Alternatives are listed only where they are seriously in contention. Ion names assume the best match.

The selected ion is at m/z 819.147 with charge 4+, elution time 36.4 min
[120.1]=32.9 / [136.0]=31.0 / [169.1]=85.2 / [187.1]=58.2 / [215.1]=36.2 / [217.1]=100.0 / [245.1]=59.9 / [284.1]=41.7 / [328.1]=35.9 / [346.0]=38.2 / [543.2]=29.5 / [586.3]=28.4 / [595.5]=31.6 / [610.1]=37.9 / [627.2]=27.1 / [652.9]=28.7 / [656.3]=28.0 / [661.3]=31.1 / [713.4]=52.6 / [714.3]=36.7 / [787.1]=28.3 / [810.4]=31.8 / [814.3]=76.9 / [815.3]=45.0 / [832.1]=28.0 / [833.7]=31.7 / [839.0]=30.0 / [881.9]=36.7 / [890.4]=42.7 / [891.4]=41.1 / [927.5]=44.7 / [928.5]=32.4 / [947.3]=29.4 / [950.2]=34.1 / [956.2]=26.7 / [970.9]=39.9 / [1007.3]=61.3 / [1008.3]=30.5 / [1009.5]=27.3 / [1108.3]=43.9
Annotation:
y2 284.1
y5 627.2
y7 950.2
y8 1007.3
y9 1108.3
b2 245.1
b3 346.0
b15^2 890.4
b16^2 956.2
a2 217.1
b16-NH3^2 or b16-H2O^2 947.3
immonium Y 136.0
y8 isotope 1008.3
Candidate peptides:
#1 IMTLQDNEELQHVVEMIAATGC(cam)YEITHK: 90%
Modified residues: carbamidomethylation on C22; Chemical formula: C140H225N37O47S3; Calculated mass: 3272.5516 Da; Cleavages seen: 9 of 27

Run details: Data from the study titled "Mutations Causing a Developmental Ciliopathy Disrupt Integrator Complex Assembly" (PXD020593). The study's record names Drosophila melanogaster and Homo sapiens. Sample conditions: strain: S2. Digestion enzyme: trypsin. The measurements were made on Orbitrap Fusion. Fragment masses are of low resolution, good to about 0.5 m/z.